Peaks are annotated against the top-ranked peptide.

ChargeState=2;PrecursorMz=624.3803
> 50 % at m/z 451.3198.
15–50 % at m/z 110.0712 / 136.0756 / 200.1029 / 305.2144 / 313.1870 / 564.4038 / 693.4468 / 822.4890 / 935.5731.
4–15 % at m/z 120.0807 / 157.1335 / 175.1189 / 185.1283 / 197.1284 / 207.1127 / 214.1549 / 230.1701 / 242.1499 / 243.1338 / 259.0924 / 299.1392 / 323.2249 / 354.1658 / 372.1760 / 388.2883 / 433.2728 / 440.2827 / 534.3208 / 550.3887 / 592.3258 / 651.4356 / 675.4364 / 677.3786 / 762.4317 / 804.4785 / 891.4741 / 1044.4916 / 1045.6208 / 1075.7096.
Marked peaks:
* 157.13 = a2
* 185.13 = b2
* 200.10 = int. AQ
* 214.15 = int. QL-28
* 242.15 = int. QL
* 243.13 = int. LE
* 259.09 = int. EE
* 305.21 = whole tag
* 313.19 = b3
* 354.17 = int. LEE-18
* 372.18 = int. LEE
* 451.32 = y1
* 564.40 = y2
* 675.44 = y3-18
* 693.45 = y3
* 804.48 = y4-18
* 822.49 = y4
* 935.57 = y5
* 1045.62 = y6-18
Best match: IAQLEEIK(+304.21), probability 99%
Formula: C50[13C]7H99N11[15N]2O17
Precursor mass error: +0.2 ppm
Matched intensity: 66%
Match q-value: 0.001
Source protein: ATP synthase peripheral stalk subunit b, mitochondrial (Atp5pb, P19511)
Neutral mass: 1246.746 Da
Residues the ladder does not order: I1-A2

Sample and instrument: The specimen is from Rattus norvegicus. The sample: material: hippocampus; time: young adult (8 weeks old at start); tmt mix: ethanol gavage and water gavage rats; fraction: 16. Proteins were digested with trypsin. Which instrument? Q Exactive HF.